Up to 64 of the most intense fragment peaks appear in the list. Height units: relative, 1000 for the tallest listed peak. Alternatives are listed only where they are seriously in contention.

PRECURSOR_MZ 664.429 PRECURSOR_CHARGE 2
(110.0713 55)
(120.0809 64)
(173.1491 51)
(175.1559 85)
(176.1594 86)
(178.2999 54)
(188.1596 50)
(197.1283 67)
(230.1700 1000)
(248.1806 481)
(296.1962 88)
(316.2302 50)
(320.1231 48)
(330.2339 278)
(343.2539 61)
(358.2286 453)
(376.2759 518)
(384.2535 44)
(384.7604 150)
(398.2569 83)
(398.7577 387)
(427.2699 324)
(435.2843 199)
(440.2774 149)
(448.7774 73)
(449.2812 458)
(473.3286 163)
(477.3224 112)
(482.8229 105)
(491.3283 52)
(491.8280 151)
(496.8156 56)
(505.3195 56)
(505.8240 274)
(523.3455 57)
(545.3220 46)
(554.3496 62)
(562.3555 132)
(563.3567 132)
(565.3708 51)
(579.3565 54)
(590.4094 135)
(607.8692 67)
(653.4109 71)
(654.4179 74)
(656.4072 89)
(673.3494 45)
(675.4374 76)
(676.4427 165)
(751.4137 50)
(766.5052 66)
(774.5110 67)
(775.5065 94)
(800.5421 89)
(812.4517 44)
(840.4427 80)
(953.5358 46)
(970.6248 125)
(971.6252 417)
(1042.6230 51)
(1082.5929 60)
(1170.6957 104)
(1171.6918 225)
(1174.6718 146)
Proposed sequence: [TMT6plex]-QPVVLWK[TMT6plex], probability 95%
Elemental formula: C59[13C]8H108N12[15N]2O13
Cleavages seen: 5 of 6
Organism: Mus musculus
Observed mass: 1326.843 Da
Residues whose order the peaks leave open: P2-V3
Assigned peaks: 230.1700 [cleaved tag] | 296.1962 [internal PVV] | 330.2339 [a1] | 358.2286 [b1] | 376.2759 [y1] | 545.3220 [y2-NH3] | 554.3496 [b3] | 562.3555 [y2] | 653.4109 [b4] | 675.4374 [y3] | 766.5052 [b5] | 774.5110 [y4] | 970.6248 [y6]

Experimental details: Species listed for the study: Homo sapiens and Mus musculus. Recorded for this sample: method: TMT isobaric labelling, high pH reversed-phase fractionation, nanoLC-MS/MS DDA; fraction: fraction 7. Proteolysis: trypsin. Which fragmentation method? HCD.